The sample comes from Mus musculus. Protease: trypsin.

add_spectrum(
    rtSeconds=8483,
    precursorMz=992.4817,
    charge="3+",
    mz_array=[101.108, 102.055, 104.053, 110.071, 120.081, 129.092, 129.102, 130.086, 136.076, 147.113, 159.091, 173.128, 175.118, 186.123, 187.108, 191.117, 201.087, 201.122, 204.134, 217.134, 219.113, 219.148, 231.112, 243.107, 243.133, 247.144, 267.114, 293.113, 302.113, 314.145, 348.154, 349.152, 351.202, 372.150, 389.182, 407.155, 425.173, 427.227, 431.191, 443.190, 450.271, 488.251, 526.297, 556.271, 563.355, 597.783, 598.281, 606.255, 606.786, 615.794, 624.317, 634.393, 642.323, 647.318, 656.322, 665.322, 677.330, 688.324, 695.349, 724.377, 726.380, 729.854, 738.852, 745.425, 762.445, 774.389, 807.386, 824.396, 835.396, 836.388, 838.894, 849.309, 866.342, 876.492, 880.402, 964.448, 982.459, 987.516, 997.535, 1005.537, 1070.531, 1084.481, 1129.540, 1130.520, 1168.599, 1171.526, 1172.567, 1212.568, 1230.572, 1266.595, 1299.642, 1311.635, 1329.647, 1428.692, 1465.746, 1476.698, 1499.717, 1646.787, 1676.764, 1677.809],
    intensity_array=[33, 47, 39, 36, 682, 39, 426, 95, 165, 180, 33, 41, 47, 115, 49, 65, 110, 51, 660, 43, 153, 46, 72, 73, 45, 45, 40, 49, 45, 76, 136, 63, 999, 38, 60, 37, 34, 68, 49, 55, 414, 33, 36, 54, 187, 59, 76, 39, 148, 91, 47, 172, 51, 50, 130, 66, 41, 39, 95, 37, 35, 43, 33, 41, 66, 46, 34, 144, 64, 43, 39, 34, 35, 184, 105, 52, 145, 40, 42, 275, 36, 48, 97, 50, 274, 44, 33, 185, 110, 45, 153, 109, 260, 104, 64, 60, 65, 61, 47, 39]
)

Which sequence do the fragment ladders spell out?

The precursor at m/z 992.4817 with charge 3+ has a neutral mass of 2974.423 Da.

The y ladder begins at 19.018 (water plus a proton) and is read from the C-terminus:
y1 147.113: +128.095 = K
y2 204.134: +57.021 = G
y3 351.202: +147.068 = F
y4 450.271: +99.069 = V
y5 563.355: +113.084 = L/I
y6 634.393: +71.038 = A
y7 762.445: +128.052 = Q
y8 876.492: +114.047 = N
y9 1005.537: +129.045 = E
y10 1168.599: +163.062 = Y
y11 1299.642: +131.043 = M
y12 1428.692: +129.050 = E
y13 1499.717: +71.025 = A
y14 1646.787: +147.070 = F
How far from the last y ion to MH+? 1328.64 = a stretch of undetermined residues

The b series goes from the N-terminus, and its starting value is a proton (1.007):
b 624.317: +623.310 = a stretch of undetermined residues
b 695.349: +71.032 = A
b 824.396: +129.047 = E
b 982.459: +158.063 = a gap (could be A + S, or G + T, in either order)
b 1129.540: +147.081 = F
b 1230.572: +101.032 = T
b 1329.647: +99.075 = V
b 1476.698: +147.051 = F

Combined: {623.310}AE{158.063}FTVFAEMYENQALVFGK. These steps give only the mass of each gap. L stands for leucine or isoleucine, which have the same mass.

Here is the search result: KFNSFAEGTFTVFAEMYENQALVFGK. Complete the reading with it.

623.310: KFNSF, 623.307 by calculation
158.063: GT, 158.069 by calculation
The peptide's calculated mass is 2974.421 Da.

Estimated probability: 0.99
Peaks accounted for:
101.11	a1
102.06	Imm-E
104.05	Imm-M
120.08	Imm-F
129.10	y1-H2O
130.09	y1-NH3
136.08	Imm-Y
147.11	y1
173.13	int(TV-CO)
186.12	y2-H2O
187.11	y2-NH3
191.12	int(FA-CO)
201.09	int(AE)
201.12	int(TV)
204.13	y2
219.11	int(FA)
219.15	int(VF-CO)
243.11	int(NQ)
247.14	int(VF)
293.11	int(YE)
314.15	int(NQA)
348.15	int(FAE)
349.15	int(FNS)
351.20	y3
372.15	int(ENQ)
407.16	int(YEN)
427.23	int(NQAL)
443.19	int(ENQA)
450.27	y4
556.27	b10-H2O^2
563.36	y5
606.79	b11-H2O^2
615.79	b11^2
624.32	b5
634.39	y6
656.32	b12-H2O^2
665.32	b12^2
695.35	b6
729.85	b13-H2O^2
738.85	b13^2
745.43	y7-NH3
762.45	y7
774.39	b14^2
824.40	b7
838.89	b15^2
876.49	y8
964.45	b9-H2O
982.46	b9
987.52	y9-H2O
1005.54	y9
1129.54	b10
1168.60	y10
1171.53	b20^2
1212.57	b11-H2O
1230.57	b11
1299.64	y11
1311.64	b12-H2O
1329.65	b12
1428.69	y12
1476.70	b13
1499.72	y13
1646.79	y14